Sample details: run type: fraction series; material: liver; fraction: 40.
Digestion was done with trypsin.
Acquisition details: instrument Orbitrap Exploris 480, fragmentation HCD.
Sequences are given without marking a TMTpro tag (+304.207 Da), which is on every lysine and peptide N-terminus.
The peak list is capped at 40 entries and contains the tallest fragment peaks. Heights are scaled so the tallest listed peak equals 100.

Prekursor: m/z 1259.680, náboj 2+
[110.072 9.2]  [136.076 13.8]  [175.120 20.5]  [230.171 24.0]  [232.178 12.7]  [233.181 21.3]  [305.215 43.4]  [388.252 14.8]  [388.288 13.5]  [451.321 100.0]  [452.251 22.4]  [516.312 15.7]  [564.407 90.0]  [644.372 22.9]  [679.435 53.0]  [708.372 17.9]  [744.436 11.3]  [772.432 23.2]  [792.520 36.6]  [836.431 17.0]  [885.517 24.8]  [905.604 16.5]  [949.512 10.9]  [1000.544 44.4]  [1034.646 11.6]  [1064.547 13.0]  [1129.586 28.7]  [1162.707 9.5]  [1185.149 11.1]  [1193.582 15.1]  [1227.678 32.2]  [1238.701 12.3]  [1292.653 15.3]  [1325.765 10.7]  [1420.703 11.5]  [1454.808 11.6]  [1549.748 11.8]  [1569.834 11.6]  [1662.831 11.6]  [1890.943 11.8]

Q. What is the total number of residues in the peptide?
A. The peptide has 15 residues.

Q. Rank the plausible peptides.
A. M(+15.99)QQQLDEYQELLDIK (99%)

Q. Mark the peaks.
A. Y immonium at 136.076; whole tag at 305.215; y1 at 451.321; b1 at 452.251; b2-CH4SO at 516.312; y2 at 564.407; b3-CH4SO at 644.372; y3 at 679.435; b3 at 708.372; b4-CH4SO at 772.432; y4 at 792.520; b4 at 836.431; b5-CH4SO at 885.517; y5 at 905.604; b5 at 949.512; b6-CH4SO at 1000.544; y6 at 1034.646; b6 at 1064.547; b7-CH4SO at 1129.586; y7 at 1162.707; b7 at 1193.582; p-CH4SO++ at 1227.678; b8-CH4SO at 1292.653; y8 at 1325.765; b9-CH4SO at 1420.703; y9 at 1454.808; b10-CH4SO at 1549.748; y10 at 1569.834; b11-CH4SO at 1662.831; b13-CH4SO at 1890.943

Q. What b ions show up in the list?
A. b1, b3, b4, b5, b6 and b7.

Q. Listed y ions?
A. y1, y2, y3, y4, y5, y6, y7, y8, y9 and y10.

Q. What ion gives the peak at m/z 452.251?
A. At m/z 452.251 the ion is b1, which denotes the first residue (M), charge 1+.